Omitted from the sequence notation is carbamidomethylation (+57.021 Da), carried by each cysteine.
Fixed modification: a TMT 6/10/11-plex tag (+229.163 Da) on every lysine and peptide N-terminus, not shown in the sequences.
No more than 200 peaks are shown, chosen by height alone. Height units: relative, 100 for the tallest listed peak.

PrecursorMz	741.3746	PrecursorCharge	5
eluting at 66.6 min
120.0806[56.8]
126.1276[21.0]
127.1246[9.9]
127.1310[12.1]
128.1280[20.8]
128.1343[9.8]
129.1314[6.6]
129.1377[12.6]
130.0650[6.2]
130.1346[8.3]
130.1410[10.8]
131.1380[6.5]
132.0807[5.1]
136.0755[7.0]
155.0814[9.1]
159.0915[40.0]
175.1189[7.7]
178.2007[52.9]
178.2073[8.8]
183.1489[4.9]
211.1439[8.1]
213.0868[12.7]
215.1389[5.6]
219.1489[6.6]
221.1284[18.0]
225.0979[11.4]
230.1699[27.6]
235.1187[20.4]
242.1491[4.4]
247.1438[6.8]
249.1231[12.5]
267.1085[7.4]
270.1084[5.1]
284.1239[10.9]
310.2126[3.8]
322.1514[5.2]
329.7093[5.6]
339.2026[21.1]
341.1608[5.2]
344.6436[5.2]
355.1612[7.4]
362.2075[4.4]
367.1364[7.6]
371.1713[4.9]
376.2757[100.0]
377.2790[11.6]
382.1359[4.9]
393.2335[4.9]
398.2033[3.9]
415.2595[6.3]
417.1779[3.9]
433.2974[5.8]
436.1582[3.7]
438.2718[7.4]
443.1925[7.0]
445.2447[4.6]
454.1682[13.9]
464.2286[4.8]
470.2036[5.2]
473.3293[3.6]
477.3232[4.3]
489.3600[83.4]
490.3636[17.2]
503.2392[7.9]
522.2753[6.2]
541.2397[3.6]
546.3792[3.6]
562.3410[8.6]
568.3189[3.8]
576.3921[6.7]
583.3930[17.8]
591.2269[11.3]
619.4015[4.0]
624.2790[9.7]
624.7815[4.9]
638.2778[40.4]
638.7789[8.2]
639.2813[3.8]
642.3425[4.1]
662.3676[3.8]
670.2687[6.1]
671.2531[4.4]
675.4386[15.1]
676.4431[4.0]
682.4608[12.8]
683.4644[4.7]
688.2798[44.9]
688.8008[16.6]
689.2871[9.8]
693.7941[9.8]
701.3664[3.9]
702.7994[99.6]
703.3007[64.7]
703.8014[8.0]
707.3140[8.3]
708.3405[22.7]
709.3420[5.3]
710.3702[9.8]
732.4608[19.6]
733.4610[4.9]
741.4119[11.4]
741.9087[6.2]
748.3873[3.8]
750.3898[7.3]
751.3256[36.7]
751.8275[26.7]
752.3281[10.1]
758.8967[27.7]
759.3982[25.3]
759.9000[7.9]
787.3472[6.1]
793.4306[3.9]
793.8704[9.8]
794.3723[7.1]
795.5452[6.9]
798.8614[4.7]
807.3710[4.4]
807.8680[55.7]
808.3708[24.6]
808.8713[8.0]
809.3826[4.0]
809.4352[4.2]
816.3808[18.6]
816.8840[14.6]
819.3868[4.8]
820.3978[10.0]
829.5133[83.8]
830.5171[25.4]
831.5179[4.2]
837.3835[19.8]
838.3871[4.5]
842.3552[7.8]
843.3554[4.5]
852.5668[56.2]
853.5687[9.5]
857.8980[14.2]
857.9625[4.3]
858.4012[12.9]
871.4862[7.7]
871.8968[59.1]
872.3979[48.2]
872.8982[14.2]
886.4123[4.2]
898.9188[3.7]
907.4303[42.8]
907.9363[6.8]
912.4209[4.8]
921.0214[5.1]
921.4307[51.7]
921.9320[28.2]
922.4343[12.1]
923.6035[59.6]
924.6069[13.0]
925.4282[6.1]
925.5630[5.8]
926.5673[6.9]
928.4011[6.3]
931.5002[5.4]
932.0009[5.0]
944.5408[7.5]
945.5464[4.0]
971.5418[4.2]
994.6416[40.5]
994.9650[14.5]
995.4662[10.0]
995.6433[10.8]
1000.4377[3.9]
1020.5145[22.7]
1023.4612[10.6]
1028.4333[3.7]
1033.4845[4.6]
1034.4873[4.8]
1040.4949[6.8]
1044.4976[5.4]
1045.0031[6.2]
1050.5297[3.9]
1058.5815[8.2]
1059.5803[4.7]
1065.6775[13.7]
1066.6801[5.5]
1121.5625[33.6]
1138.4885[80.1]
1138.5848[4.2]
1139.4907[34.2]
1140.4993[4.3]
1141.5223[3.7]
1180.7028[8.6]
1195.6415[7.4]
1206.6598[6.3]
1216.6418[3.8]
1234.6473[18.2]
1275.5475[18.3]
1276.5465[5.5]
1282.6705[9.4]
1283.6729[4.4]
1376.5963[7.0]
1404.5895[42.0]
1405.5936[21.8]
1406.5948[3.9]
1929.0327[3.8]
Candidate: YEADEWDHEPLQVFVVPHSHNDPGWLK
Reliability: confident, 99%
Next best: none
Formula: C166[13C]8H246N40[15N]2O48
Monoisotopic mass: 3701.8309 Da
Explained intensity: 67%
Bonds covered: 25 of 26
Source protein: Alpha-mannosidase 2 (Man2a1, P27046)
Location: 155-181
Taxon: Mus musculus
Neutral mass: 3701.837 Da
Residues the ladder does not order: A3-D4
Marked peaks: 120.0806 is F immonium, 126.1276 is reporter, 127.1246 is reporter, 127.1310 is reporter, 128.1280 is reporter, 128.1343 is reporter, 129.1314 is reporter, 129.1377 is reporter, 130.1346 is reporter, 130.1410 is reporter, 131.1380 is reporter, 136.0755 is Y immonium, 155.0814 is internal-PG, 159.0915 is W immonium, 183.1489 is internal-PL-CO, 211.1439 is internal-PL, 213.0868 is internal-DP, 219.1489 is internal-VF-CO, 225.0979 is internal-HS, 230.1699 is intact tag, 235.1187 is internal-PH, 242.1491 is internal-LQ, 247.1438 is internal-VF, 267.1085 is internal-HE, 270.1084 is internal-DPG, 322.1514 is internal-PHS, 329.7093 is y3-NH3²⁺, 339.2026 is internal-PLQ, 341.1608 is internal-PGW, 367.1364 is internal-HND, 376.2757 is y1, 377.2790 is y1 M+1, 382.1359 is internal-DHE, 393.2335 is b1, 415.2595 is y5²⁺, 438.2718 is internal-PLQV, 454.1682 is internal-SHND, 489.3600 is y2, 490.3636 is y2 M+1, 522.2753 is b2, 638.2778 is b8²⁺, 638.7789 is b8²⁺ M+1, 639.2813 is b8²⁺ M+2, 675.4386 is y3, 676.4431 is y3 M+1, 688.2798 is internal-PHSHND, 689.2871 is internal-PHSHND M+1, 693.7941 is b9-H2O²⁺, 701.3664 is y10-H2O²⁺, 702.7994 is b9²⁺, 703.3007 is b9²⁺ M+1, 703.8014 is b9²⁺ M+2, 708.3405 is b4, 709.3420 is b4 M+1, 710.3702 is y10²⁺, 732.4608 is y4, 733.4610 is y4 M+1, 750.3898 is y11-NH3²⁺, 751.3256 is b10²⁺, 751.8275 is b10²⁺ M+1, 752.3281 is b10²⁺ M+2, 758.8967 is y11²⁺, 759.3982 is y11²⁺ M+1, 759.9000 is y11²⁺ M+2, 798.8614 is b11-H2O²⁺, 807.8680 is b11²⁺, 808.3708 is b11²⁺ M+1, 808.8713 is b11²⁺ M+2, 809.3826 is a5, 829.5133 is y5, 830.5171 is y5 M+1, 831.5179 is y5 M+2, 837.3835 is b5, 838.3871 is b5 M+1, 857.9625 is y13²⁺, 871.8968 is b12²⁺, 872.3979 is b12²⁺ M+1, 872.8982 is b12²⁺ M+2, 912.4209 is b13-H2O²⁺, 921.4307 is b13²⁺, 921.9320 is b13²⁺ M+1, 922.4343 is b13²⁺ M+2, 931.5002 is y14²⁺, 932.0009 is y14²⁺ M+1, 944.5408 is y6, 945.5464 is y6 M+1, 995.4662 is a6, 1023.4612 is b6, 1044.4976 is b15²⁺, 1045.0031 is b15²⁺ M+1, 1058.5815 is y7, 1059.5803 is y7 M+1, 1138.4885 is b7, 1139.4907 is b7 M+1, 1140.4993 is b7 M+2, 1195.6415 is y8, 1275.5475 is b8, 1276.5465 is b8 M+1, 1282.6705 is y9, 1283.6729 is y9 M+1, 1376.5963 is a9, 1404.5895 is b9, 1405.5936 is b9 M+1, 1406.5948 is b9 M+2

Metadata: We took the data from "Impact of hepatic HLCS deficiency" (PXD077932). Organism: Mus musculus. Experimental condition: run type: fraction series; material: liver; genotype: Hlcs floxed; time: 24 h fasted; tmt mix: eGFP-injected control and iCre-injected Hlcs liver knockout; fraction: 3. The sample was digested using trypsin. How were the spectra acquired? On Orbitrap Fusion Lumos, using HCD.